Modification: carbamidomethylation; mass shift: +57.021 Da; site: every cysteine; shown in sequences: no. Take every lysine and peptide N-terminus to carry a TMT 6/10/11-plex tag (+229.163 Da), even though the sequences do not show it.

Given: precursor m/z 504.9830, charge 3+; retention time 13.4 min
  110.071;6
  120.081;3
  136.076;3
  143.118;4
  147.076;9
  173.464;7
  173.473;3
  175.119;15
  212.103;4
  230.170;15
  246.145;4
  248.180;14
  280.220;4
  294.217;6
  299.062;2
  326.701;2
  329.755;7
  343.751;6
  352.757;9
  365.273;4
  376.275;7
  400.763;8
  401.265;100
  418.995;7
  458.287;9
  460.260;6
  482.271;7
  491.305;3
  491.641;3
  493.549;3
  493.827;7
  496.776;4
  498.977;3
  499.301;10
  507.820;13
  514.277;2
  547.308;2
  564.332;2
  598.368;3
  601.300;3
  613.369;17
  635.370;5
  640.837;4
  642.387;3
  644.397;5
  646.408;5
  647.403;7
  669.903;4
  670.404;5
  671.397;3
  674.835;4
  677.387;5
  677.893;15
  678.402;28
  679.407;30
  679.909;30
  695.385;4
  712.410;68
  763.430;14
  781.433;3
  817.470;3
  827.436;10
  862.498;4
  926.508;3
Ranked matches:
#1 KVN[+0.9840]NVPNIR, 90%
PTMs: deamidation on N3; Error: +5.4 ppm; Explained intensity: 48%; Bond coverage: 7 of 8; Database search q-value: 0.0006; Source protein: Actin cytoskeleton-regulatory complex protein PAN1 (CTHT_0023240, G0S4R3); Position in protein: 162-170; Organism: Chaetomium thermophilum; Measured neutral mass: 1511.927 Da; Order taken from the database: P6-N7
Explained peaks:
  110.071;6 (none)
  120.081;3 (none)
  136.076;3 (none)
  143.118;4 (none)
  147.076;9 (none)
  173.464;7 (none)
  173.473;3 (none)
  175.119;15 (y(1))
  212.103;4 (int(PN))
  230.170;15 (cleaved tag)
  246.145;4 (none)
  248.180;14 (none)
  280.220;4 (none)
  294.217;6 (b(1)(2+))
  299.062;2 (none)
  326.701;2 (none)
  329.755;7 (none)
  343.751;6 (b(2)(2+))
  352.757;9 (none)
  365.273;4 (none)
  376.275;7 (none)
  400.763;8 (none)
  401.265;100 (b(3)(2+))
  418.995;7 (none)
  458.287;9 (b(4)(2+))
  460.260;6 (none)
  482.271;7 (y(4)-NH3)
  491.305;3 (none)
  491.641;3 (none)
  493.549;3 (none)
  493.827;7 (none)
  496.776;4 (none)
  498.977;3 (parent-H2O(3+))
  499.301;10 (y(4))
  507.820;13 (b(5)(2+))
  514.277;2 (none)
  547.308;2 (none)
  564.332;2 (none)
  598.368;3 (y(5))
  601.300;3 (none)
  613.369;17 (b(7)(2+))
  635.370;5 (none)
  640.837;4 (none)
  642.387;3 (none)
  644.397;5 (none)
  646.408;5 (none)
  647.403;7 (none)
  669.903;4 (none)
  670.404;5 (none)
  671.397;3 (none)
  674.835;4 (none)
  677.387;5 (none)
  677.893;15 (none)
  678.402;28 (none)
  679.407;30 (none)
  679.909;30 (none)
  695.385;4 (y(6)-NH3)
  712.410;68 (y(6))
  763.430;14 (none)
  781.433;3 (none)
  817.470;3 (none)
  827.436;10 (y(7))
  862.498;4 (none)
  926.508;3 (y(8))

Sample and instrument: Organism of origin: Thermochaetoides thermophila. Digestion was done with trypsin. Measured on Q Exactive Plus (HCD).